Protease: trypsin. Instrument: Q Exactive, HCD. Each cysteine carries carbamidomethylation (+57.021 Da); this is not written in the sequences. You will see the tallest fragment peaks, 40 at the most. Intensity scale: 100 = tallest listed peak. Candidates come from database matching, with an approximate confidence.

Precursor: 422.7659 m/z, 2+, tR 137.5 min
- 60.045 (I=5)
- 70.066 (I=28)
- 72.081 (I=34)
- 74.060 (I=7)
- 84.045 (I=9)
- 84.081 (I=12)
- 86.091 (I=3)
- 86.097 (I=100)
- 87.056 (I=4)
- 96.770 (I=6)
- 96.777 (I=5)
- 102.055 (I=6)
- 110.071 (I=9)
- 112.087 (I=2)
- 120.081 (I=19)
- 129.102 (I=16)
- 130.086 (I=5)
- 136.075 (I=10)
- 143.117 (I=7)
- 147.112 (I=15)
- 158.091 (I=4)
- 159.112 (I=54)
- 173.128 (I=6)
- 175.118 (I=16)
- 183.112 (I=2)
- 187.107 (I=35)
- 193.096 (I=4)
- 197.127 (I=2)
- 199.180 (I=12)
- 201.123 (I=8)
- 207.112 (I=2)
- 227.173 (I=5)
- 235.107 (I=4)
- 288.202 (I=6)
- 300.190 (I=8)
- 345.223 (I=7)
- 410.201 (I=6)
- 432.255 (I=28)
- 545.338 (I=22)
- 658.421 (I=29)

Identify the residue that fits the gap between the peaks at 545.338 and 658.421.
The peaks are 113.083 apart, matching leucine or isoleucine (L/I) with residue mass 113.084.

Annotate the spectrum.
| m/z | ion |
|---|---|
| 86.097 | immonium L/I |
| 159.112 | a2 |
| 187.107 | b2 |
| 72.081 | immonium V |
| 658.421 | y6 |
| 432.255 | y4 |
| 545.338 | y5 |
| 175.118 | y1 |
| 199.180 | int(LL-CO) |
| 201.123 | int(LS) |
| 300.190 | b3 |
| 345.223 | y3 |
| 173.128 | int(LS-CO) |
| 60.045 | a1 |
| 227.173 | int(LL) |
| 158.091 | y1-NH3 |
| 183.112 | int(LS-H2O) |
| 112.087 | immonium R-NH3 |

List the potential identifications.
SVLLSIGR
How sure: confident

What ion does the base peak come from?
m/z: 86.097 | Ion: immonium L/I | Description: the immonium ion of leucine or isoleucine

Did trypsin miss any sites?
No missed sites.

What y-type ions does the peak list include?
y1, y3, y4, y5 and y6.

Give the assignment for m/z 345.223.
The m/z 345.223 peak is y3, meaning the last 3 residues (IGR), charge 1+.